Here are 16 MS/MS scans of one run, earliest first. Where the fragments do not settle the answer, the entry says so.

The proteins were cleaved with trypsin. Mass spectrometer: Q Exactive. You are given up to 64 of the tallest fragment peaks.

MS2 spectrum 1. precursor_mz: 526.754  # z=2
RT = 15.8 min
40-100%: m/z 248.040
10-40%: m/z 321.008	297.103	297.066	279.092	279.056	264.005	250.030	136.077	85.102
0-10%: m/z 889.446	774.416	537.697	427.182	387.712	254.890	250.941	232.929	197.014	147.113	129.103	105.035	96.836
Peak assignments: 147.113 y1 +K | 774.416 y7 | 387.712 y7^2 | 889.446 y8 +D | 129.103 y1-H2O | 136.077 Y immonium
Candidate: YDDTRGPTK (0.80)

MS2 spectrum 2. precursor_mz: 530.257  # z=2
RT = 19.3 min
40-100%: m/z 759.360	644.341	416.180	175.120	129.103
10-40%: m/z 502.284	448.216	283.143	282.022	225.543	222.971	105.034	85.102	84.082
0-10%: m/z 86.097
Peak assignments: 175.120 y1 +R | 448.216 y4 +SGE | 644.341 y6 +PV | 759.360 y7 +D | 416.180 b4 | 283.143 b3-H2O | 84.082 K-NH3 immonium
Candidate: DGKDPVSGER (0.90)

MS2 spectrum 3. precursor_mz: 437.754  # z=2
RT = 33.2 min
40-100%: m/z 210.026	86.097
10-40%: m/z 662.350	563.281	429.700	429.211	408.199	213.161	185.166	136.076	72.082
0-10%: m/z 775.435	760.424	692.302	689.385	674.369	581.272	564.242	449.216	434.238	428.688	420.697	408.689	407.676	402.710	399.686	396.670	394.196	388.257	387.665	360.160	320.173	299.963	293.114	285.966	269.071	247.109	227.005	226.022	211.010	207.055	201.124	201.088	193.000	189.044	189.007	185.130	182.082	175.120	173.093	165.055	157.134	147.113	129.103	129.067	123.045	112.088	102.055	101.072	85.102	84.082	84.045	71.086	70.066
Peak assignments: 175.120 y1 +R | 434.238 y4 +GTT | 563.281 y5 +E | 662.350 y6 +V | 775.435 y7 +L | 213.161 b2 +VL | 185.166 a2 | 72.082 V immonium | 84.045 E-H2O immonium | 86.097 L/I immonium | 102.055 E immonium | 112.088 R-NH3 immonium
Candidate: VLVEGTTR (0.85)

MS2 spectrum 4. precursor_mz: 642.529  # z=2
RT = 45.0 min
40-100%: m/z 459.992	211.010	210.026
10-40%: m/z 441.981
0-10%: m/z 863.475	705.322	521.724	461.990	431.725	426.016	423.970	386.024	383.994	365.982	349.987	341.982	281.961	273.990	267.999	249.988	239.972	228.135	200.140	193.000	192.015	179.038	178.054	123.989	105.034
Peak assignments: none
Candidate: unknown

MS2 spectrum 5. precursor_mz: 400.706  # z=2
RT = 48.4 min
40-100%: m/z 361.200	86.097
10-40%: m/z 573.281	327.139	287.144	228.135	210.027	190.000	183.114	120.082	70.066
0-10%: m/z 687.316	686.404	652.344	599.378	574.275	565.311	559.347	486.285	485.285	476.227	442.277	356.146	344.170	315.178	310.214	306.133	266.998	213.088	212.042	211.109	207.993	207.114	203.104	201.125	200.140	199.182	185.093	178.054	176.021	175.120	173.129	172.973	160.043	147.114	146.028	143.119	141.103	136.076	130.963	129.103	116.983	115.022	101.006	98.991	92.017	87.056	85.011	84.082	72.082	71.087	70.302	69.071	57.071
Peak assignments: none
Candidate: none found

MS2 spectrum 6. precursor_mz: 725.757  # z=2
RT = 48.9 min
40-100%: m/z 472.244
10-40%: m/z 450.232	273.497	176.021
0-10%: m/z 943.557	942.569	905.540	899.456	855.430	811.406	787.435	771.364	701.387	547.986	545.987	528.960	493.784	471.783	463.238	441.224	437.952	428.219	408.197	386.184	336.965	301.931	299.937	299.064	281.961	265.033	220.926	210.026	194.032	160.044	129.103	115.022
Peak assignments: none
Candidate: no peptide assigned

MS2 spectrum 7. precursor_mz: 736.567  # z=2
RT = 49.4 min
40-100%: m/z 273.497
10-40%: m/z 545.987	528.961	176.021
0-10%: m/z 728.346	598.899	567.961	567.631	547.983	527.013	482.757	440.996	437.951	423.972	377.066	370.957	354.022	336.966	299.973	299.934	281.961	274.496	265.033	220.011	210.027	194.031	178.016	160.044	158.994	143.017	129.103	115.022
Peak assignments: none
Candidate: not identified

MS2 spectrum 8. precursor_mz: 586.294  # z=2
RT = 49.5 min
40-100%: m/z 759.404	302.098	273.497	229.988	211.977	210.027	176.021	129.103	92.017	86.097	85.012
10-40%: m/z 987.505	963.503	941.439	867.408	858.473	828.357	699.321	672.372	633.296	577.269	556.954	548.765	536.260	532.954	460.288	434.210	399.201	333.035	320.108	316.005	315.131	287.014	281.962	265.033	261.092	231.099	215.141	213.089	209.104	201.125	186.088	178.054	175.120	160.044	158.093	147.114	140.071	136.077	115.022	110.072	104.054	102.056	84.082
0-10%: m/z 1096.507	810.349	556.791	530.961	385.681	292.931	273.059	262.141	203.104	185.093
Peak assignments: none
Candidate: unknown

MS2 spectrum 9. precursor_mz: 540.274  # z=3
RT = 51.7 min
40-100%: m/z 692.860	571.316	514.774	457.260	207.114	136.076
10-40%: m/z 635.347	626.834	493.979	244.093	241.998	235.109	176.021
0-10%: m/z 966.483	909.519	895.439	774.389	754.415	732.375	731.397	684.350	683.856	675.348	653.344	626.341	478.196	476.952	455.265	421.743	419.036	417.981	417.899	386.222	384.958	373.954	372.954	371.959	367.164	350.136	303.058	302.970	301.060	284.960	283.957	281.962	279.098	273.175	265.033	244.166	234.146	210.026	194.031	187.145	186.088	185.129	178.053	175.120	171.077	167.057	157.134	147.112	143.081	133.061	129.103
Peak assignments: none
Candidate: no reliable match

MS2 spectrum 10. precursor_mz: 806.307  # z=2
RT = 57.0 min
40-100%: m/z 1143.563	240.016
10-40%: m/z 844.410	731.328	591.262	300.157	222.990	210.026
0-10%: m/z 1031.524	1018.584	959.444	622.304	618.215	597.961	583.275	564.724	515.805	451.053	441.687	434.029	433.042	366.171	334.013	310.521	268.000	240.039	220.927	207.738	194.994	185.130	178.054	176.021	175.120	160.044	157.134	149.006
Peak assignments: none
Candidate: unknown

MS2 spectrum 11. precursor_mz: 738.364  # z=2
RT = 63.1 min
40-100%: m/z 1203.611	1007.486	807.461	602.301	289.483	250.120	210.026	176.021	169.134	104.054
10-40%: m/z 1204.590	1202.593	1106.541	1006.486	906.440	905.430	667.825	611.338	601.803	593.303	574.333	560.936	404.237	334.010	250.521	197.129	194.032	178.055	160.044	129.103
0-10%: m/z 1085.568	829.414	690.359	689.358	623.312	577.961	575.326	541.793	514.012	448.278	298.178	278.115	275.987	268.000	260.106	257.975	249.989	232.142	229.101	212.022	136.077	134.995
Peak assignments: 232.142 y2 +GR | 574.333 y6 | 689.358 y7 +D | 905.430 y9 +SE | 1006.486 y10 +T | 1202.593 y12 +PV | 601.803 y12^2 | 593.303 y12-NH3^2 | 104.054 M immonium
Candidate: AAMPVTSEDGTAIGR (0.85)

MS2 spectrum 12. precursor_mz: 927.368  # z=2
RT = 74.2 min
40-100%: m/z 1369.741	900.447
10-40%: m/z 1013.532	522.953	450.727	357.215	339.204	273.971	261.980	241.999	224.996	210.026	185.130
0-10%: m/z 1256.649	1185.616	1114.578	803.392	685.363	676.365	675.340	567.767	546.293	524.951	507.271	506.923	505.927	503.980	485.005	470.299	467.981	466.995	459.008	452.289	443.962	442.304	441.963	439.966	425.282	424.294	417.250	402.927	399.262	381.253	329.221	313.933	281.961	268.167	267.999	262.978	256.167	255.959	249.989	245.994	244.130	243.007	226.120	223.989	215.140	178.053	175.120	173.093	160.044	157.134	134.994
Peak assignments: none
Candidate: unidentified

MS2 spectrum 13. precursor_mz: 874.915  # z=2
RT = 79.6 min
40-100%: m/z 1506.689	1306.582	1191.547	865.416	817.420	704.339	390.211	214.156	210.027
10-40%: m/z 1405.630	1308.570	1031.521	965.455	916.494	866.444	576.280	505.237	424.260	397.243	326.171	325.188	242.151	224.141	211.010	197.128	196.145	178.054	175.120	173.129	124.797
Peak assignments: none
Candidate: no peptide assigned

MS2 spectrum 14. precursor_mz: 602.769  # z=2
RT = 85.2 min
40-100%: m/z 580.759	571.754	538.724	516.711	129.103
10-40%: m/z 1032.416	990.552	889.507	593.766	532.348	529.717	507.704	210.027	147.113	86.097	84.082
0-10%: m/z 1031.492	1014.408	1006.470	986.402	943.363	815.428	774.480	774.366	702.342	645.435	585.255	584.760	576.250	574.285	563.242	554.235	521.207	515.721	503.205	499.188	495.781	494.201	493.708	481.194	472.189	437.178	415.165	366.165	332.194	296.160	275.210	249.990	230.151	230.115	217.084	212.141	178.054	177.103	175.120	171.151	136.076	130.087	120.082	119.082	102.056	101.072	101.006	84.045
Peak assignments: none
Candidate: no reliable match
Several fragments fit a peptide of similar m/z: TKTQDQLTDELGSLKK, 3+, precursor 602.33. Ions: 147.113 y1 | 230.151 b2 | 275.210 y2 | 532.348 y5 | 574.285 b5 | 702.342 b6 | 815.428 b7 | 990.552 y9

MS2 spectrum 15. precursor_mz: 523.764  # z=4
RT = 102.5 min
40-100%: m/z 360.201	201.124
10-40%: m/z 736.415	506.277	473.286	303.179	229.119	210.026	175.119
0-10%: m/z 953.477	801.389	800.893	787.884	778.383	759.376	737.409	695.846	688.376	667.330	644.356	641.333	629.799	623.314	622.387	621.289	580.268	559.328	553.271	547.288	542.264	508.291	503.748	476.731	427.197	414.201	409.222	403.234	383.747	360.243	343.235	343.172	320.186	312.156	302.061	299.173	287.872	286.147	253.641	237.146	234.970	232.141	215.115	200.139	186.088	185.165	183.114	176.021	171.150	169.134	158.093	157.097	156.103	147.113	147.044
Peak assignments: none
Candidate: no peptide assigned

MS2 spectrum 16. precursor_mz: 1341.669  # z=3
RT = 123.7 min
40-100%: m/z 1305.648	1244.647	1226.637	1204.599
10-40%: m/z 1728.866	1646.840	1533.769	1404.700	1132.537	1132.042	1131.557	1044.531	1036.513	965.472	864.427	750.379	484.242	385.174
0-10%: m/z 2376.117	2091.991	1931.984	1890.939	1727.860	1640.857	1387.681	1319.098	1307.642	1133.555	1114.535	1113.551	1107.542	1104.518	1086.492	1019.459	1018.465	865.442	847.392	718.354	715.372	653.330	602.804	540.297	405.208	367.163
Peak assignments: none
Candidate: not identified